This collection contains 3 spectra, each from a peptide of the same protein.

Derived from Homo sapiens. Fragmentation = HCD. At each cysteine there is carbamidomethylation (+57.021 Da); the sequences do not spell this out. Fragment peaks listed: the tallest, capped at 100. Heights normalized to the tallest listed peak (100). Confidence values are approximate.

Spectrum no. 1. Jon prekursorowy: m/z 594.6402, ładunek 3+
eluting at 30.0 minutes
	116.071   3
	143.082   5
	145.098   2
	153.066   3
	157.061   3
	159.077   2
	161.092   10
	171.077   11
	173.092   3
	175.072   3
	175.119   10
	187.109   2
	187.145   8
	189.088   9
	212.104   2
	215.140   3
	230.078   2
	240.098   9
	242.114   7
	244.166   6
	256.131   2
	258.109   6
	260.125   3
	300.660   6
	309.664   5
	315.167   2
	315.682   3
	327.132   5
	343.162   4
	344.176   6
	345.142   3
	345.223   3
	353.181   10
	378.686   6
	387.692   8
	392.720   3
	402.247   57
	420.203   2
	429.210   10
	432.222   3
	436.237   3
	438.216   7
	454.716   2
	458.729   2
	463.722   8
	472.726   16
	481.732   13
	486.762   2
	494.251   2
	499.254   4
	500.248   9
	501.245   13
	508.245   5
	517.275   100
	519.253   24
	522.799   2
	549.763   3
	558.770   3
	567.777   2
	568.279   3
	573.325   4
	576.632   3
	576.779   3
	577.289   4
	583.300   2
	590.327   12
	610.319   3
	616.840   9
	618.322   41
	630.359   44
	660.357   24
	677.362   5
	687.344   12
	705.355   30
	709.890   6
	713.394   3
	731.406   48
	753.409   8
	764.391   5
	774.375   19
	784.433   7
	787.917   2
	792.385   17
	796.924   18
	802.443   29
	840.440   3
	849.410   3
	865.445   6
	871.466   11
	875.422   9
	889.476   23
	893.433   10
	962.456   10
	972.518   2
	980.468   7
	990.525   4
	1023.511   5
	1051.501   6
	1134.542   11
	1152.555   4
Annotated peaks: {"y5": 517.28, "y4": 402.25, "y7": 731.41, "y6": 630.36, "b6": 618.32, "b7": 705.36, "y8": 802.44, "b5": 519.25, "y9": 889.48, "b8-H2O": 774.38, "b8": 792.39, "b5-H2O": 501.25, "b10-H2O++": 481.73, "b7-H2O": 687.34, "a6": 590.33, "internal TS-H2O": 171.08, "b12-H2O": 1134.54, "y9-H2O": 871.47, "b9": 893.43, "b7++": 353.18, "internal TS-CO": 161.09, "y1": 175.12, "b10-H2O": 962.46, "y5-NH3": 500.25, "internal TS": 189.09, "b9-H2O": 875.42, "b8-H2O++": 387.69, "internal TI-CO": 187.15, "y8-H2O": 784.43, "b10": 980.47, "b9-H2O++": 438.22, "internal TSA-H2O": 242.11, "b11": 1051.50, "b7-H2O++": 344.18, "a9": 865.45, "b6-H2O++": 300.66, "a8": 764.39, "a11": 1023.51, "a7": 677.36, "b6++": 309.66, "internal IN(+0.98)GG": 343.16, "y10": 990.53, "b12": 1152.56, "b12++": 576.78, "y3": 345.22, "y6++": 315.68, "y8-H2O++": 392.72, "y7-H2O": 713.39, "internal AT": 173.09, "internal SS": 175.07, "internal SS-H2O": 157.06, "b12-H2O++ 13C": 568.28, "internal TSA": 260.13, "b4": 432.22, "internal TI": 215.14, "y9-H2O++": 436.24, "b12-H2O++": 567.78, "internal AT-CO": 145.10, "y10-H2O++": 486.76, "internal SV": 187.11, "y10-H2O": 972.52, "internal SA": 159.08, "internal N(+0.98)GG": 230.08}
Putative peptide: RTSSSVSSTSATIN(+0.98)GGLR
P(correct): 0.99
Close rivals: none close

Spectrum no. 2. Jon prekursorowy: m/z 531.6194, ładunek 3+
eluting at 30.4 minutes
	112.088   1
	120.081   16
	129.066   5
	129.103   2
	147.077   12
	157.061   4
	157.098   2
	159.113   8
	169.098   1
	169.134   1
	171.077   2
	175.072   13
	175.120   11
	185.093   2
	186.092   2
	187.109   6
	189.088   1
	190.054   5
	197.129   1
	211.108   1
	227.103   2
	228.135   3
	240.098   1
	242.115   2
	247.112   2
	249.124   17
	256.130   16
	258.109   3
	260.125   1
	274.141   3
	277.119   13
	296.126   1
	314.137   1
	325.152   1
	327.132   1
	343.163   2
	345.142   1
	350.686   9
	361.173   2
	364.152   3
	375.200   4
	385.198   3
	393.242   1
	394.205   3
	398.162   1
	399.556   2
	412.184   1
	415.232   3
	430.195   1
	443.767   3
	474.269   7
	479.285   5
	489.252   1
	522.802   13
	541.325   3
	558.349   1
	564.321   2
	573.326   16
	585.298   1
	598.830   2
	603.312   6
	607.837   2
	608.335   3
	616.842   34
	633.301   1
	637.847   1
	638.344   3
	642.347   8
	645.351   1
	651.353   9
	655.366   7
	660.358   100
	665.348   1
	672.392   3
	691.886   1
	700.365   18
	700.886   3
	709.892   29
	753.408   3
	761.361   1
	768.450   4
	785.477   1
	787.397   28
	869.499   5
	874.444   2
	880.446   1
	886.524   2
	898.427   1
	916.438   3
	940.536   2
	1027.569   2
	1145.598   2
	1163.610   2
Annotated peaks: {"y13++": 660.36, "y12++": 616.84, "y14++": 709.89, "b3-H2O": 256.13, "y11++": 573.33, "b2": 175.07, "y10++": 522.80, "a2": 147.08, "y1": 175.12, "y13-H2O++": 651.35, "internal SV-CO": 159.11, "y6-NH3": 655.37, "internal SV": 187.11, "y8-NH3": 869.50, "y9++": 479.29, "y7-NH3": 768.45, "b2-H2O": 157.06, "y6": 672.39, "y14-H2O++": 700.89, "y15++": 753.41, "y5-NH3": 541.33, "y8++": 443.77, "b3": 274.14, "internal IN": 228.14, "y12-H2O++ 13C": 608.34, "y12-H2O++": 607.84, "b4": 361.17, "y10-NH3": 1027.57, "b4-H2O": 343.16, "y9-NH3": 940.54, "internal ST-H2O": 171.08, "y11-H2O++": 564.32, "internal TSA-H2O": 242.12, "y8": 886.52, "y5": 558.35, "y7++": 393.24, "internal ST": 189.09, "internal SV-H2O": 169.10, "imm. R-NH3": 112.09, "y7": 785.48, "b5-H2O": 430.20, "internal TSA": 260.13}
Putative peptide: SSVSSTSATINGGLRR
P(correct): 0.99
Close rivals: none close

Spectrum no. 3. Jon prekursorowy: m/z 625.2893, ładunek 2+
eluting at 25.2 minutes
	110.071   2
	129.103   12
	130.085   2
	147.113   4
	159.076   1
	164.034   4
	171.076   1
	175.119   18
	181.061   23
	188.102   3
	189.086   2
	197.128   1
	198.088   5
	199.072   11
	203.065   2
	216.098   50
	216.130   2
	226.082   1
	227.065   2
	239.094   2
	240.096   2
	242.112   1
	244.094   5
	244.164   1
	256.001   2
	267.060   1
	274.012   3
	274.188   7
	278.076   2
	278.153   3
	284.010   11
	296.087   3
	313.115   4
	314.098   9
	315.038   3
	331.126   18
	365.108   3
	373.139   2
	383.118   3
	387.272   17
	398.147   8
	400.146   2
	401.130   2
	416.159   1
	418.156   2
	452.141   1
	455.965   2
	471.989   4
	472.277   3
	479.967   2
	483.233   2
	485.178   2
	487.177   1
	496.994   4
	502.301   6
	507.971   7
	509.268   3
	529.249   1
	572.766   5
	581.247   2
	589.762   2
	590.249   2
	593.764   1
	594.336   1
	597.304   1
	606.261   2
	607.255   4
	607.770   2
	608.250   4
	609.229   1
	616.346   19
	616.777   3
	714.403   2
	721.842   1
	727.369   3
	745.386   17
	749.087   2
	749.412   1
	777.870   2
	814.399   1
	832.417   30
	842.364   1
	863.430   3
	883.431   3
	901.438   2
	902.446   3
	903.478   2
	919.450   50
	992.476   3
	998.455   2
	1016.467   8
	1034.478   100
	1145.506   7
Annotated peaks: {"y9": 1034.48, "b2": 216.10, "y8": 919.45, "y7": 832.42, "y5": 616.35, "b3": 331.13, "y1": 175.12, "y6": 745.39, "y3": 387.27, "b2-NH3": 199.07, "b3-NH3": 314.10, "y9-H2O": 1016.47, "y10-NH3": 1145.51, "y2": 274.19, "y4": 502.30, "internal QD": 244.09, "y10-H2O++": 572.77, "b2-H2O": 198.09, "b3-H2O": 313.12, "a2": 188.10, "parent-NH3++": 616.78, "y6-H2O": 727.37, "internal DS": 203.07, "b4": 418.16, "b4-NH3": 401.13, "y8-H2O": 901.44, "b4-H2O": 400.15, "y7-H2O": 814.40, "b5-H2O": 487.18}
Putative peptide: SQDSSENDLVR
P(correct): 0.99
Close rivals: none close

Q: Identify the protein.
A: Villin-like protein (VILL, O15195).

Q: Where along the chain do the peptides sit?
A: SQDSSENDLVR (762-772), RTSSSVSSTSATINGGLR (780-797), SSVSSTSATINGGLRR (783-798).

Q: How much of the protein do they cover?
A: The peptides include 30 of the 856 residues of the protein (4%).